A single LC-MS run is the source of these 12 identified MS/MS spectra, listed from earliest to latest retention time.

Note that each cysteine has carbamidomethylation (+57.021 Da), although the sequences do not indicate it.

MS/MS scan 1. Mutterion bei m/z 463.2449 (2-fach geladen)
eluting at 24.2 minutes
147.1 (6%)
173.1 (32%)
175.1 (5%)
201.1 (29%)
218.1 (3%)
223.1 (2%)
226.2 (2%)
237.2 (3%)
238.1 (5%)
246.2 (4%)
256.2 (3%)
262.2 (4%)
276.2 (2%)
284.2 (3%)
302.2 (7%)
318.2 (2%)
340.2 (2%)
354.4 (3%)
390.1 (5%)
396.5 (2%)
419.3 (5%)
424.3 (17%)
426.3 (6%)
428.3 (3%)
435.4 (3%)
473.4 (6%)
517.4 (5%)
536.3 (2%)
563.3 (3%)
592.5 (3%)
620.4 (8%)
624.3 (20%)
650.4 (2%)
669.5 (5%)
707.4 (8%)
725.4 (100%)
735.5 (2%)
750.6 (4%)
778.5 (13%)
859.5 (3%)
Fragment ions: 173.1 a2, 175.1 y1, 201.1 b2, 262.2 y2, 284.2 b3-H2O, 302.2 b3, 390.1 y3, 536.3 b5, 624.3 y5, 707.4 y6-H2O, 725.4 y6
Match: TVTYAQSR, probability 0.99
Monoisotopic mass: 924.4665 Da
Backbone bonds with an ion: 5 of 7

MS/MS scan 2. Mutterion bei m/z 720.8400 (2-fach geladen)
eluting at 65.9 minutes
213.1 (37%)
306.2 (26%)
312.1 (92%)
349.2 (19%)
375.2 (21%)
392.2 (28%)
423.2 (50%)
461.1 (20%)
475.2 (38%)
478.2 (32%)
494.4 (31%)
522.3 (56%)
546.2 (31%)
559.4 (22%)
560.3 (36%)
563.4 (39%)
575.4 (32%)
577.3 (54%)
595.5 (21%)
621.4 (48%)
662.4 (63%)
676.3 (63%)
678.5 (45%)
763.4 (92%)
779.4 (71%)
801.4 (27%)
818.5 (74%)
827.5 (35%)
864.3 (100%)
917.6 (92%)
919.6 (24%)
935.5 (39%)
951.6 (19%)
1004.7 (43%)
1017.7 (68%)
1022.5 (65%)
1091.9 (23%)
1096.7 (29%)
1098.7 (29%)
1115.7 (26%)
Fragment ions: 306.2 b3, 375.2 y3, 559.4 b6-H2O, 577.3 b6, 676.3 y6, 678.5 b7, 763.4 y7, 864.3 y8, 935.5 y9, 1022.5 y10
Match: AYALSATSDDAAER, probability 0.99
Monoisotopic mass: 1439.6529 Da
Backbone bonds with an ion: 7 of 13

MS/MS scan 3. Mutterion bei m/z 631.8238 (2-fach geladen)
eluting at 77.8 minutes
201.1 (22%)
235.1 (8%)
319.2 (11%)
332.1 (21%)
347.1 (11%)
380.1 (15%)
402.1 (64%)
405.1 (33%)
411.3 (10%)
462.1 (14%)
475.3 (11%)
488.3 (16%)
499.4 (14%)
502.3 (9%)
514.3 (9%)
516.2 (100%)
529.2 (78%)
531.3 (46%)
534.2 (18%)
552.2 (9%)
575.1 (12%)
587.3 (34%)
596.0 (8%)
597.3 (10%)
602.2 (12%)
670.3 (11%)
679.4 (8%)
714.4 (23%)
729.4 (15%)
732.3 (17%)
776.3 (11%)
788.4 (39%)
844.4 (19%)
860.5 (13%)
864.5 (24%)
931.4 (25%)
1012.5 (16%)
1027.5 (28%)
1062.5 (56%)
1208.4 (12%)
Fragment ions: 201.1 b2, 332.1 b3, 402.1 y4, 516.2 b5-H2O, 531.3 y5, 534.2 b5, 729.4 y7, 732.3 b7, 844.4 y8, 931.4 y9, 1062.5 y10
Match: TVMSDVVEPGTK, probability 0.99
Monoisotopic mass: 1261.6224 Da
Backbone bonds with an ion: 6 of 11
Species: Leishmania donovani

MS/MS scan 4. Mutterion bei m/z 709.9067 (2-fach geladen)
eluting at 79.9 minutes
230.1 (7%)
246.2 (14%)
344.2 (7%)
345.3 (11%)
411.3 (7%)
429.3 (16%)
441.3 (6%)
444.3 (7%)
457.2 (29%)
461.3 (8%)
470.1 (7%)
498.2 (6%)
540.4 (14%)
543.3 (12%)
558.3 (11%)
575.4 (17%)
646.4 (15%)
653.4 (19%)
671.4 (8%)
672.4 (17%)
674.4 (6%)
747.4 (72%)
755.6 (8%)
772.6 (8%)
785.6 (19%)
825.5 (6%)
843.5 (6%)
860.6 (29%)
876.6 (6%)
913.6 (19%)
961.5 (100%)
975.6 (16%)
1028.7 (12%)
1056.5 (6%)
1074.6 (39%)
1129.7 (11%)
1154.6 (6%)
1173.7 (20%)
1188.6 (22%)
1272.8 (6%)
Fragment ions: 246.2 y2, 345.3 y3, 444.3 y4, 457.2 y8 2+, 543.3 y5, 672.4 y6, 747.4 b7, 785.6 y7, 876.6 b8, 913.6 y8, 975.6 b9, 1028.7 y9, 1056.5 b10-H2O, 1074.6 b10, 1129.7 y10, 1173.7 b11, 1272.8 b12
Match: STTTDKIEVVVVK, probability 0.90
Monoisotopic mass: 1417.8028 Da
Backbone bonds with an ion: 10 of 12
Species: Leishmania donovani

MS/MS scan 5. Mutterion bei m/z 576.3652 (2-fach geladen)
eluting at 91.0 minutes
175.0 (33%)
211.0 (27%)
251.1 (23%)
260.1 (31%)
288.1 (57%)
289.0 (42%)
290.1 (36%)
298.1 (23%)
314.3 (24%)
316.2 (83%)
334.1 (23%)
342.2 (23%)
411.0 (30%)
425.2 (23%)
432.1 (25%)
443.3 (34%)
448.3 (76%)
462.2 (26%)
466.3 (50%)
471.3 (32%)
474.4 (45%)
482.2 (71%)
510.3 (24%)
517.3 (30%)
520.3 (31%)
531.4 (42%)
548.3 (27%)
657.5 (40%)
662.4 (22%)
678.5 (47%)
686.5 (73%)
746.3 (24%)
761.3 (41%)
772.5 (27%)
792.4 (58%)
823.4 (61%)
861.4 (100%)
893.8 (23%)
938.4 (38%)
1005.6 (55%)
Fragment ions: 260.1 y2, 466.3 b5, 474.4 y4, 678.5 b7, 686.5 y6, 823.4 y7, 1005.6 b10
Match: IGASHIVTILK, probability 0.99
Monoisotopic mass: 1150.7074 Da
Backbone bonds with an ion: 5 of 10
Species: Leishmania donovani

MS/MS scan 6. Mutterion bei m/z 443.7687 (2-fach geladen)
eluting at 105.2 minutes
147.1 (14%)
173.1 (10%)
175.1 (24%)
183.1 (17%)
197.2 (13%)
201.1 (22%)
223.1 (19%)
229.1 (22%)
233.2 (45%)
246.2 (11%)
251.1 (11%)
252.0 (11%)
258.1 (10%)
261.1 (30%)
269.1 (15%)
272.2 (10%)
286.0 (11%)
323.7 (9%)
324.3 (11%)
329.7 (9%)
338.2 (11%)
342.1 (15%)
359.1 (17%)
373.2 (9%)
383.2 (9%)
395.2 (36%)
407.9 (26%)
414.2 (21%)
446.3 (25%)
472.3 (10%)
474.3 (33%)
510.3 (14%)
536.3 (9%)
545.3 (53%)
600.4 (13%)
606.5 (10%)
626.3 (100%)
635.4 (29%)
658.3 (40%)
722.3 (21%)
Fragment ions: 147.1 y1, 201.1 a2, 229.1 b2, 246.2 y2, 329.7 y6 2+, 342.1 b3, 359.1 y3, 395.2 b4-H2O, 474.3 y4, 510.3 b5-H2O, 545.3 y5, 658.3 y6
Match: EVLADLVK, probability 0.99
Monoisotopic mass: 885.5171 Da
Backbone bonds with an ion: 6 of 7

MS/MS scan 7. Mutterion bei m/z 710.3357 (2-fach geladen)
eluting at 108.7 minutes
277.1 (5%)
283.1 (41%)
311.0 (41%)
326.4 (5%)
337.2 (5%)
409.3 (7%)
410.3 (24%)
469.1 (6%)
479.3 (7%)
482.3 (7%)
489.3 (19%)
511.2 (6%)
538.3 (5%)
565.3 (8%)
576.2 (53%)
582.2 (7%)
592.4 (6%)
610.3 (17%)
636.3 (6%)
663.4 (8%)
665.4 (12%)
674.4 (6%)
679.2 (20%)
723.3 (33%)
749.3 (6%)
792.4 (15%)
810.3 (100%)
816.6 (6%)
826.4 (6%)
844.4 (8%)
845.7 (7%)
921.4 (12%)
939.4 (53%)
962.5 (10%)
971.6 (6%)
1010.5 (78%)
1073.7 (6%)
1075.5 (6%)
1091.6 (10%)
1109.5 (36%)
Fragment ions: 283.1 a2, 311.0 b2, 410.3 b3, 489.3 y4, 576.2 y5, 582.2 a5, 592.4 b5-H2O, 610.3 b5, 723.3 y6, 792.4 y7-H2O, 810.3 y7, 826.4 b7-H2O, 844.4 b7, 921.4 y8-H2O, 939.4 y8, 1010.5 y9, 1091.6 y10-H2O, 1109.5 y10
Match: YFVAESFSDAQR, probability 0.99
Monoisotopic mass: 1418.6466 Da
Backbone bonds with an ion: 7 of 11

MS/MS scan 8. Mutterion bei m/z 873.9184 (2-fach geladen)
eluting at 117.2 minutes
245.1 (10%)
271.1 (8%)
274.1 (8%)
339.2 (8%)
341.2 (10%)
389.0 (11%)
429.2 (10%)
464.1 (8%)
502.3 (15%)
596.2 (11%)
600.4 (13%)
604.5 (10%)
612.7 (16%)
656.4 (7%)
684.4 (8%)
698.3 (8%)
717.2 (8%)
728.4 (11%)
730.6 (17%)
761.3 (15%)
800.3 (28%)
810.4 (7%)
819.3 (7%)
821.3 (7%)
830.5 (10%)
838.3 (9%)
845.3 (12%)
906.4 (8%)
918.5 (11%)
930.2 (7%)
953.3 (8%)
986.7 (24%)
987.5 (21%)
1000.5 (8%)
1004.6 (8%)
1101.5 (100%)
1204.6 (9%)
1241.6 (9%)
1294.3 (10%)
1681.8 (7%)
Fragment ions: 339.2 y3-H2O, 596.2 b7-H2O, 600.4 y6, 761.3 b8, 800.3 y8 or b9-H2O, 845.3 y17 2+, 986.7 y10, 1000.5 b11-H2O, 1204.6 y12 or b13
Match: GDIEGAAFGEAEGGEPIK, probability 0.90
Monoisotopic mass: 1745.8108 Da
Backbone bonds with an ion: 3 of 17
Species: Leishmania donovani

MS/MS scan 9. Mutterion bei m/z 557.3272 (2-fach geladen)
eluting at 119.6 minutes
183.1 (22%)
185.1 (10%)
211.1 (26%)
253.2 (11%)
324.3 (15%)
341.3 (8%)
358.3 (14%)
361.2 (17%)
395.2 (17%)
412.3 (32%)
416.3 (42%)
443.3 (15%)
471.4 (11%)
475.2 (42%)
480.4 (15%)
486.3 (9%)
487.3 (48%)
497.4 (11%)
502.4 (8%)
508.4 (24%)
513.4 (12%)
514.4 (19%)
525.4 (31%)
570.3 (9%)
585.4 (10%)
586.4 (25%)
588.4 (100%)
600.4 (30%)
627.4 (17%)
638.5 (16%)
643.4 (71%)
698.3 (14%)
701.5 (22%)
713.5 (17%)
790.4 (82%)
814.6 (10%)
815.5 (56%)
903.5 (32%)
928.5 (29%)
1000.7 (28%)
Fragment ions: 183.1 a2, 211.1 b2, 324.3 b3, 416.3 y4, 443.3 a4, 471.4 b4, 487.3 y5, 586.4 y6, 627.4 b6, 643.4 y7, 698.3 b7, 790.4 y8, 903.5 y9
Match: IPIFGVAPSGR, probability 0.99
Monoisotopic mass: 1112.6342 Da
Backbone bonds with an ion: 6 of 10
Species: Leishmania donovani

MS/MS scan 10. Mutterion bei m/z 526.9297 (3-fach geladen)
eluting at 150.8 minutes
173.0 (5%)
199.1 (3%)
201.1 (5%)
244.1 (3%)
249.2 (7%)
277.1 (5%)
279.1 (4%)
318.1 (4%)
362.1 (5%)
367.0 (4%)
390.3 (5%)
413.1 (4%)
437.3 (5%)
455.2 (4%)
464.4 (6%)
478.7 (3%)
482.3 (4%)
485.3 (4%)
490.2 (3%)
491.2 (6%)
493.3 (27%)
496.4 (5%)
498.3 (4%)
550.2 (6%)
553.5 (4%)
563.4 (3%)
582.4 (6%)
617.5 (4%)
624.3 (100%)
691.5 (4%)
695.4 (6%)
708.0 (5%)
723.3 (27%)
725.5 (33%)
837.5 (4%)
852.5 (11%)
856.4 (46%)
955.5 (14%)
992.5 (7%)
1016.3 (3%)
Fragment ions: 485.3 y8 2+, 493.3 y4, 624.3 y5, 723.3 y6, 725.5 b8, 856.4 b9, 955.5 b10
Match: LPSAALGDMVMCSVK, probability 0.90
Monoisotopic mass: 1577.7616 Da
Backbone bonds with an ion: 5 of 14
Species: Leishmania donovani

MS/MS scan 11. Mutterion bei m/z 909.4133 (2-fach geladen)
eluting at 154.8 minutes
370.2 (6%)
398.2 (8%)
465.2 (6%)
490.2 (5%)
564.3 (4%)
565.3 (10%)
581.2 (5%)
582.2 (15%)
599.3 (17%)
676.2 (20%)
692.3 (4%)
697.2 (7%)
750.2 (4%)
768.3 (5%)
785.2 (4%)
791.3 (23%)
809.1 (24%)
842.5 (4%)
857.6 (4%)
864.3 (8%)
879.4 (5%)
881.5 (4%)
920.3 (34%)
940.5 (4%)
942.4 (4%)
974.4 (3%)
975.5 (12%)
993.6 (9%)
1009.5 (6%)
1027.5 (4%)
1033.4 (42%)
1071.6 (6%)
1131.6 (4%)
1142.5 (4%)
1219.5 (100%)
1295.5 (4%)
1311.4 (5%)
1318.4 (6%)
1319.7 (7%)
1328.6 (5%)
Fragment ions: 490.2 y4, 581.2 b6-H2O, 582.2 b6-NH3, 599.3 b6, 676.2 y5, 768.3 b7-NH3, 785.2 b7, 791.3 y6, 809.1 y13 2+, 881.5 b8-NH3, 920.3 y7, 1009.5 b9-H2O, 1027.5 b9, 1033.4 y8, 1142.5 b10, 1219.5 y9, 1318.4 y10, 1328.6 b11
Match: NSPSNVWIEDWEADR, probability 0.99
Monoisotopic mass: 1816.8016 Da
Backbone bonds with an ion: 8 of 14

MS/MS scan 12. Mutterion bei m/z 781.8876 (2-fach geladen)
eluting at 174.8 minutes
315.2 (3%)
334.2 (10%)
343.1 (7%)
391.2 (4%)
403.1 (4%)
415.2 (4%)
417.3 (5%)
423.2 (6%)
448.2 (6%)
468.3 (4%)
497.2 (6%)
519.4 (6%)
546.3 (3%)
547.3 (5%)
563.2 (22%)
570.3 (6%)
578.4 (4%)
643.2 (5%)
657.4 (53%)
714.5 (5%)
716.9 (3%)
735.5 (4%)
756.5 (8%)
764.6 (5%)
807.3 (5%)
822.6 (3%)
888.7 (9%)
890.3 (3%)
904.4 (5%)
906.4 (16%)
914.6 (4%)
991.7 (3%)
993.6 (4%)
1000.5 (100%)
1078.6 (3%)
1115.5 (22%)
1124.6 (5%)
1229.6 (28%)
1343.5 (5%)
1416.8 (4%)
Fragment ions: 334.2 b3, 423.2 y3, 448.2 b4, 546.3 b5-NH3, 563.2 b5, 570.3 y4, 643.2 b6-NH3, 657.4 y5, 756.5 y6, 807.3 b7, 906.4 b8, 993.6 b9, 1000.5 y8, 1115.5 y9, 1229.6 y10, 1416.8 b12
Match: GYLNDPFVSFFEK, probability 0.99
Monoisotopic mass: 1561.7453 Da
Backbone bonds with an ion: 8 of 12
Species: Leishmania donovani

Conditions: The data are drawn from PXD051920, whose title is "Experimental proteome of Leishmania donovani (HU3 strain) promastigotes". Organism(s): Leishmania donovani. Deep proteome profiling of Leishmania donovani HU3 promastigotes used for proteogenomic re-annotation of the genome, including new protein-coding genes, N-terminal extensions and post-translational modifications. A single cultured sample was digested by different procedures (S-Trap or in-gel, trypsin or chymotrypsin) and analysed by LC-MS/MS; there are no experimental groups. Conditions of this sample: strain: HU3; material: promastigote cells; time: mid-logarithmic growth phase; medium: RPMI with 10% fetal bovine serum and hemin. Proteins were subjected to digestion with trypsin. Data were collected on LTQ Orbitrap Velos. Fragments were measured at unit resolution, so match them within 0.5 m/z.